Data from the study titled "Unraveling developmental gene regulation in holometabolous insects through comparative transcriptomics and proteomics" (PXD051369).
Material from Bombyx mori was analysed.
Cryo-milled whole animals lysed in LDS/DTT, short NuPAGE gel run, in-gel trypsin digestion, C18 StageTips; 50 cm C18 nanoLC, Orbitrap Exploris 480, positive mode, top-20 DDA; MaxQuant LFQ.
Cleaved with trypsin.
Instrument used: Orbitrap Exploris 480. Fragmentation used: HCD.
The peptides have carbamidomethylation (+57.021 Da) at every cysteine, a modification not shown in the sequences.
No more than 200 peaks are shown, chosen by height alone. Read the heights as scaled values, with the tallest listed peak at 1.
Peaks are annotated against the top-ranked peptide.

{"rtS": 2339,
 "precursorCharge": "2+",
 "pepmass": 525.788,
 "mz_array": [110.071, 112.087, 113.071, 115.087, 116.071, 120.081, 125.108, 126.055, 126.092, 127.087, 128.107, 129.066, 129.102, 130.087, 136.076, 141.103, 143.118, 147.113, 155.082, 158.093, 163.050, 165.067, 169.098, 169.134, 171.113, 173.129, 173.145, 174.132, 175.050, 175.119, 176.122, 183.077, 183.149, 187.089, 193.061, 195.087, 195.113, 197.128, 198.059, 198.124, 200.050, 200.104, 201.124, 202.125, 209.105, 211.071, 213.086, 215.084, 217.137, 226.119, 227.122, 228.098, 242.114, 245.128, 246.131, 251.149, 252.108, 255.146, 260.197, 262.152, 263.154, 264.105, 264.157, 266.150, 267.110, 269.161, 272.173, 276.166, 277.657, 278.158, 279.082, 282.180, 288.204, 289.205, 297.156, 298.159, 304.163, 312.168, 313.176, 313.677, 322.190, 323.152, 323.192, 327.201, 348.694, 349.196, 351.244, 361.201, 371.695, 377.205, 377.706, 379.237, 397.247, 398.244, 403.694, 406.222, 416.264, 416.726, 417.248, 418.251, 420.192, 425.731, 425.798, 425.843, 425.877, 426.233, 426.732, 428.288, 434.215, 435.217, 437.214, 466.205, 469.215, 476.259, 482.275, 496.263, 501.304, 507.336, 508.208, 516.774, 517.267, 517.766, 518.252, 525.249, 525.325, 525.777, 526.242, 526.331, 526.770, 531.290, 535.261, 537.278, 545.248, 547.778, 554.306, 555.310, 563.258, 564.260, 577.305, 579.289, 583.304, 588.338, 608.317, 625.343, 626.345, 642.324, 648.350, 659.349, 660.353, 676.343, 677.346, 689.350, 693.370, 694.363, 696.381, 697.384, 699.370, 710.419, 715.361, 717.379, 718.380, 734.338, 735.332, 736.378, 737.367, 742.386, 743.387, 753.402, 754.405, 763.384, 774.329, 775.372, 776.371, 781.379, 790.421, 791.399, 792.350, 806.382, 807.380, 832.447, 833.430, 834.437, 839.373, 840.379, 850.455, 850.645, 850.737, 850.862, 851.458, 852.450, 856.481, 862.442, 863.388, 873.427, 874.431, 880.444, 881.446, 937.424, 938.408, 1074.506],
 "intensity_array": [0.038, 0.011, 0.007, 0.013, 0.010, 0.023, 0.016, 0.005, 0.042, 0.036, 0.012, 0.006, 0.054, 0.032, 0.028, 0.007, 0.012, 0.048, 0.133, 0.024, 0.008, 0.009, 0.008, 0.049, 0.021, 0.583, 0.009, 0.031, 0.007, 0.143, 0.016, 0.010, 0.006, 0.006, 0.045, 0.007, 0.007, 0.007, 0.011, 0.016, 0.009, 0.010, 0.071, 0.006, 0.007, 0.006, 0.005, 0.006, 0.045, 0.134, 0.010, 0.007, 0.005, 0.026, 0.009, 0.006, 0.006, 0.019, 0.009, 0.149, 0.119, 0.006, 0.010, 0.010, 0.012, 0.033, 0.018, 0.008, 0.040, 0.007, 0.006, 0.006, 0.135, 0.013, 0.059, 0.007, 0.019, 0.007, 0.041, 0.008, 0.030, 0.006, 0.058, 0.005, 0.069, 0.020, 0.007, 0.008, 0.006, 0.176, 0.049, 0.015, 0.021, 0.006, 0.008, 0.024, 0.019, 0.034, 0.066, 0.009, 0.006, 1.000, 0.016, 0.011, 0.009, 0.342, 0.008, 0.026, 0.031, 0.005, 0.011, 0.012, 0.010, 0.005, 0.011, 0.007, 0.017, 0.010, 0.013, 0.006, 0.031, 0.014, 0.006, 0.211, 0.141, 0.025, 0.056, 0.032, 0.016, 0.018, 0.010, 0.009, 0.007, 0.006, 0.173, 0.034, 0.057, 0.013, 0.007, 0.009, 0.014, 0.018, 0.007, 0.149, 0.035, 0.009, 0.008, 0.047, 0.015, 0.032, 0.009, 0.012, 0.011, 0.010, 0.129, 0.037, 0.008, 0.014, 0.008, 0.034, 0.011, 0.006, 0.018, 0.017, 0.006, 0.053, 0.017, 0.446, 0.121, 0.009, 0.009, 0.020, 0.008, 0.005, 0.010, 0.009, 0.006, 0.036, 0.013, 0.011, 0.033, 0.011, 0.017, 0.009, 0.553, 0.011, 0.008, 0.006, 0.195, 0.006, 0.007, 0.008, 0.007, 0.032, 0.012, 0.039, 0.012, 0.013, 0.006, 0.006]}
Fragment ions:
y1: 175.119
y2: 288.204
y3: 417.248
y4: 554.306
y5: 625.343
y5++: 313.176
y6: 696.381
y6++: 348.694
y7: 753.402
y7++: 377.205
y8: 850.455
y8++: 425.731
y9++: 482.275
b2: 201.124
y1-NH3: 158.093
y4-NH3: 537.278
y5-NH3: 608.317
y7-NH3: 736.378
y8-H2O: 832.447
y8-NH3: 833.430
y8-H2O++: 416.726
a2: 173.129
internal-PG-CO: 127.087
internal-GA: 129.066
internal-PG: 155.082
internal-GAA: 200.104
internal-AH: 209.105
internal-PGA: 226.119
internal-HE: 267.110
internal-PGAA: 297.156
internal-PGAAH: 434.215
internal-PGAAHE: 563.258
imm H: 110.071
imm R-NH3: 112.087
a2 isotope: 174.132
y1 isotope: 176.122
internal-PGA isotope: 227.122
y2 isotope: 289.205
internal-PGAA isotope: 298.159
y5++ isotope: 313.677
y6++ isotope: 349.196
y7++ isotope: 377.706
y3 isotope: 418.251
internal-PGAAH isotope: 435.217
y4 isotope: 555.310
internal-PGAAHE isotope: 564.260
y5 isotope: 626.345
y6 isotope: 697.384
y7 isotope: 754.405
y8-NH3 isotope: 834.437
Call: SLPGAAHELR
Chance of being right: 99%
Share of listed intensity explained: 59% | Bonds covered: 9 of 9 | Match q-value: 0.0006 | Protein: Very long-chain specific acyl-CoA dehydrogenase, mitochondrial (A0A8R2LU12) | Species: Bombyx mori | Observed mass: 1049.561 Da